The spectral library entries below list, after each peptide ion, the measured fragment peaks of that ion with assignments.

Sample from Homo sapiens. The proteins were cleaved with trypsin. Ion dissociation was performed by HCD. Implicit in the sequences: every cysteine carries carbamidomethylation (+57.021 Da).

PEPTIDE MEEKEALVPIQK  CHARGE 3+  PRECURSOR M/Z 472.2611
129.067	3	?
129.103	20	y1-H2O
130.087	3	y1-NH3
147.077	3	?
147.114	5	y1
157.134	2	?
183.150	21	int PI-CO
185.166	3	?
188.075	8	?
195.114	2	?
211.145	16	int PI
222.125	6	?
233.097	10	a2
239.152	14	?
240.135	22	?
242.151	6	int IQ
243.159	17	y4 2+
257.162	26	y2-H2O
258.146	50	y2-NH3
261.092	12	b2
275.173	24	y2
314.172	3	int EAL
321.194	3	?
339.205	31	int PIQ
351.168	3	?
353.220	3	?
357.216	6	?
369.179	6	int EEK-H2O
371.230	4	y3-NH3
387.190	2	int EEK
388.258	12	y3
390.135	6	b3
398.242	4	?
402.204	4	?
440.217	3	?
442.269	8	int KEAL
458.227	2	int EKEA
467.300	4	y4-H2O
468.291	3	?
480.212	2	?
485.311	100	y4
498.223	3	?
518.231	3	b4
525.308	2	?
541.339	3	?
543.318	5	?
553.303	5	?
569.259	2	?
571.316	4	?
584.380	13	y5
629.262	4	b5-H2O
647.274	4	b5
654.350	2	?
672.361	4	?
682.350	3	?
697.463	3	y6
718.311	12	b6
768.502	5	y7
772.358	4	?
803.397	2	a7
813.385	4	b7-H2O
817.380	2	?
831.396	19	b7
897.541	3	y8
Confidence in the match: very strong